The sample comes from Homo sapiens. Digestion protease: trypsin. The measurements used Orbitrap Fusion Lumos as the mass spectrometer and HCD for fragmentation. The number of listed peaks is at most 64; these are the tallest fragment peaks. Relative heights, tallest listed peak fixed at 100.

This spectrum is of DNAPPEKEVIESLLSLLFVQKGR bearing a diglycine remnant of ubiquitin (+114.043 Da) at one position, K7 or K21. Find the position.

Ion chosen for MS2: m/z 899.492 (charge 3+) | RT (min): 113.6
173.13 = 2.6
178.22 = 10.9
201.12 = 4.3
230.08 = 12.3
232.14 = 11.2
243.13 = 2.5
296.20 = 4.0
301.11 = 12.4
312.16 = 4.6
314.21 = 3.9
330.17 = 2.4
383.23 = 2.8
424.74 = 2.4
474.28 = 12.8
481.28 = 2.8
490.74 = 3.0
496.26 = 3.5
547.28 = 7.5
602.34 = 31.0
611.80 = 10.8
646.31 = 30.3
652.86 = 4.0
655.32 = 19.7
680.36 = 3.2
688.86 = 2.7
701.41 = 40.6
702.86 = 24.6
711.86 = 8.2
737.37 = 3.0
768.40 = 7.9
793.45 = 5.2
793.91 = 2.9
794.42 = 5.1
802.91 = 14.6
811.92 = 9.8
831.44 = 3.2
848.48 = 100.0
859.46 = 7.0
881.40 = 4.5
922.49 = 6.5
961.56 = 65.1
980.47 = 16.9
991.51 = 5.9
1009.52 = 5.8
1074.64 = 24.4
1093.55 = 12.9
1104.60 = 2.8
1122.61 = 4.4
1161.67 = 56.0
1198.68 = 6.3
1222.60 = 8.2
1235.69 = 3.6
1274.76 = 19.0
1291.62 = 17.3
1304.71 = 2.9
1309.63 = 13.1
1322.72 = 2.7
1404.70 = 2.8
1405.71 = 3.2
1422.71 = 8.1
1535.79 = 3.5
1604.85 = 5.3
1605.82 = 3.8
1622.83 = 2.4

The peptide is DNAPPEKEVIESLLSLLFVQK[GG]GR, with the modification on K21. K21 accounts for y6 at 848.48, y7 at 961.56 and y9 at 1161.67, which K7 cannot do.

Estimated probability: 99%
Peak annotations: {"SL-CO internal": 173.13, "SL internal": 201.12, "b2": 230.08, "y2": 232.14, "IE internal": 243.13, "SLL-H2O internal": 296.20, "b3": 301.11, "IES-H2O internal": 312.16, "SLL internal": 314.21, "IES internal": 330.17, "y6^2": 424.74, "y3": 474.28, "y7^2": 481.28, "b9^2": 490.74, "b10^2": 547.28, "y4": 602.34, "b11^2": 611.80, "b12-H2O^2": 646.31, "b12^2": 655.32, "PPEKEV internal": 680.36, "y5": 701.41, "b13-H2O^2": 702.86, "b13^2": 711.86, "b14^2": 768.40, "b15-H2O^2": 802.91, "b15^2": 811.92, "y6-NH3": 831.44, "y6": 848.48, "b16-H2O^2": 859.46, "b8": 881.40, "y7": 961.56, "b9": 980.47, "y8": 1074.64, "b10": 1093.55, "y9": 1161.67, "y20^2": 1198.68, "b11": 1222.60, "y10": 1274.76, "b12-H2O": 1291.62, "b12": 1309.63, "b13-H2O": 1404.70, "b13-H2O 13C": 1405.71, "b13": 1422.71, "b14": 1535.79, "b15": 1622.83}